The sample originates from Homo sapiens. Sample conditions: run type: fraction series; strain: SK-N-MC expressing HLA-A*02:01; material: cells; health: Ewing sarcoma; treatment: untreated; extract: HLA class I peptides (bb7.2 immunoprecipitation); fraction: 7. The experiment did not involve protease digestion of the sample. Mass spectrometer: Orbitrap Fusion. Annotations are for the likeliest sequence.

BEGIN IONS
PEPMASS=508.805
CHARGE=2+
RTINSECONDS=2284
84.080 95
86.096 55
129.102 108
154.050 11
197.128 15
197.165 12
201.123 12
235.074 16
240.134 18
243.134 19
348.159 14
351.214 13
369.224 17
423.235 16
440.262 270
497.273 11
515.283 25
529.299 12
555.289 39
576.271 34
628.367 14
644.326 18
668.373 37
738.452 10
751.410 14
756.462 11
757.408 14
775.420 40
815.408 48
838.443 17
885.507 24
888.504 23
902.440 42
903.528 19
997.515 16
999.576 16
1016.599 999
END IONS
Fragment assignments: 84.080 = imm(K-NH3) | 86.096 = imm(L/I) | 243.134 = y_2-H2O | 529.299 = b_5 | 738.452 = b_7-H2O | 756.462 = b_7 | 757.408 = y_7-H2O | 775.420 = y_7 | 885.507 = b_8 | 888.504 = y_8 | 1016.599 = prec
Top candidate: KLSAEKVEI, 0.90
PTMs: none; Theoretical neutral mass: 1015.5914 Da; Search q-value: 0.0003; From protein: Proteasome subunit alpha type-4 (PSMA4, P25789); Taxon: Homo sapiens; Residues the ladder does not order: S3-E5, K6-V7
Likely interfering peptide: ISM[Oxidation]IDPPRA/2 at m/z 508.27, with 201.123 = b_2 | 348.159 = b_3 | 440.262 = y_4 | 555.289 = y_5 | 576.271 = b_5 | 668.373 = y_6 | 815.408 = y_7 | 902.440 = y_8